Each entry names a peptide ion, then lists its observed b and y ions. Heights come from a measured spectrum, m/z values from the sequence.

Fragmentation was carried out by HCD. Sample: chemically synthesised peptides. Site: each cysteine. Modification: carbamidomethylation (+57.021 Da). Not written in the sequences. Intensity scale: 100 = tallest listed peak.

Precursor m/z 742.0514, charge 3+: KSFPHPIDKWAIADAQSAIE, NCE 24
982.505 / 100% (b18 2+)
261.145 / 50% (y2)
148.060 / 50% (y1)
1039.047 / 24% (b19 2+)
946.986 / 19% (b17 2+)
903.470 / 13% (b16 2+)
597.314 / 11% (b5)
654.348 / 9% (b11 2+)
839.441 / 9% (b15 2+)
746.409 / 6% (b13 2+)
710.890 / 6% (b12 2+)
917.457 / 4% (y9)
922.478 / 4% (b8)
814.420 / 4% (y15 2+)
618.830 / 3% (b10 2+)

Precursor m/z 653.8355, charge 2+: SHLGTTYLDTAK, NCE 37
225.098 / 100% (b2)
338.182 / 20% (b3)
969.489 / 14% (y9)
319.198 / 13% (y3)
434.225 / 11% (y4)
1082.573 / 11% (y10)
147.113 / 11% (y1)
547.309 / 7% (y5)
218.150 / 7% (y2)
710.372 / 4% (y6)
760.362 / 4% (b7)
395.204 / 3% (b4)
811.420 / 3% (y7)
988.473 / 2% (b9)
912.467 / 2% (y8)
597.299 / 2% (b6)
610.320 / 2% (y11 2+)
496.251 / 1% (b5)
873.446 / 1% (b8)
1089.521 / 1% (b10)

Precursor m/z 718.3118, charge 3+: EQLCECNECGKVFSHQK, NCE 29
891.871 / 100% (y14 2+)
948.414 / 72% (y15 2+)
811.856 / 63% (y13 2+)
747.335 / 54% (y12 2+)
258.108 / 27% (b2)
646.331 / 16% (y5)
499.262 / 11% (y4)
745.399 / 10% (y6)
667.320 / 9% (y11 2+)
275.171 / 9% (y2)
930.516 / 7% (y8)
545.777 / 7% (y9 2+)
412.230 / 6% (y3)
1090.546 / 6% (y9)
610.298 / 6% (y10 2+)
371.193 / 6% (b3)
147.113 / 4% (y1)
465.761 / 4% (y8 2+)

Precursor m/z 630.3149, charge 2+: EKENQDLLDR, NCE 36
1002.485 / 100% (y8)
873.442 / 80% (y7)
175.119 / 75% (y1)
516.314 / 75% (y4)
631.341 / 56% (y5)
403.230 / 33% (y3)
759.400 / 33% (y6)
290.146 / 26% (y2)
565.794 / 24% (y9 2+)
387.187 / 20% (b3)
258.145 / 10% (b2)
857.400 / 6% (b7)
501.230 / 3% (b4)
744.316 / 2% (b6)
1130.580 / 1% (y9)
1085.511 / 1% (b9)
629.289 / 1% (b5)

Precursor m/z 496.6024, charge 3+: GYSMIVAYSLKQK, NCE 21
634.358 / 100% (y11 2+)
525.321 / 16% (y9 2+)
590.842 / 14% (y10 2+)
221.092 / 12% (b2)
468.779 / 8% (y8 2+)
837.483 / 5% (y7)
308.124 / 5% (b3)
936.551 / 4% (y8)
603.382 / 4% (y5)
766.446 / 3% (y6)
419.245 / 2% (y7 2+)
147.113 / 2% (y1)
403.266 / 1% (y3)
439.165 / 1% (b4)
275.171 / 1% (y2)
383.727 / 1% (y6 2+)

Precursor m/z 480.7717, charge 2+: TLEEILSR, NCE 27
746.404 / 100% (y6)
215.139 / 36% (b2)
617.362 / 29% (y5)
488.319 / 15% (y4)
375.235 / 14% (y3)
262.151 / 9% (y2)
344.182 / 5% (b3)
473.224 / 4% (b4)
859.488 / 3% (y7)
430.248 / 3% (y7 2+)
175.119 / 2% (y1)
244.663 / 1% (y4 2+)
586.308 / 1% (b5)
373.706 / 1% (y6 2+)
699.392 / 1% (b6)

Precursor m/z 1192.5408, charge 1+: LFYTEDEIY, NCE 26
898.383 / 100% (b7)
769.325 / 41% (y6)
769.340 / 41% (b6)
1011.467 / 35% (b8)
261.160 / 27% (b2)
525.271 / 24% (b4)
424.223 / 23% (b3)
654.313 / 20% (b5)
668.277 / 9% (y5)
932.388 / 6% (y7)
295.165 / 3% (y2)
539.235 / 2% (y4)
182.081 / 1% (y1)

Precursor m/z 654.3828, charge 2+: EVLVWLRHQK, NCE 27
867.495 / 100% (y6)
540.327 / 67% (y8 2+)
342.202 / 57% (b3)
229.118 / 50% (b2)
581.330 / 45% (b9 2+)
966.563 / 41% (y7)
681.415 / 39% (y5)
483.785 / 28% (y7 2+)
568.331 / 26% (y4)
1033.594 / 25% (b8)
1079.647 / 25% (y8)
441.271 / 18% (b4)
589.861 / 16% (y9 2+)
412.230 / 14% (y3)
434.251 / 14% (y6 2+)
275.171 / 13% (y2)
896.535 / 13% (b7)
627.350 / 9% (b5)
1161.653 / 8% (b9)
147.113 / 7% (y1)
517.301 / 5% (b8 2+)
740.434 / 4% (b6)

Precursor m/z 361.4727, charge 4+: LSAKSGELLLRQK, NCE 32
544.357 / 100% (y4)
657.441 / 60% (y5)
522.314 / 46% (y9 2+)
431.272 / 30% (y3)
770.525 / 18% (y6)
586.362 / 17% (y10 2+)
673.352 / 16% (b7)
329.224 / 12% (y5 2+)
1043.621 / 12% (y9)
478.798 / 11% (y8 2+)
385.766 / 11% (y6 2+)
147.113 / 7% (y1)
443.933 / 6% (y12 3+)
956.589 / 6% (y8)
272.682 / 6% (y4 2+)
391.243 / 5% (y10 3+)
201.123 / 4% (b2)
275.171 / 4% (y2)
450.287 / 4% (y7 2+)
487.287 / 3% (b5)
899.567 / 3% (y7)
414.922 / 3% (y11 3+)
400.255 / 2% (b4)
621.880 / 2% (y11 2+)
786.436 / 2% (b8)
272.160 / 1% (b3)
337.179 / 1% (b7 2+)
138.089 / 1% (y2 2+)
506.806 / 1% (b10 2+)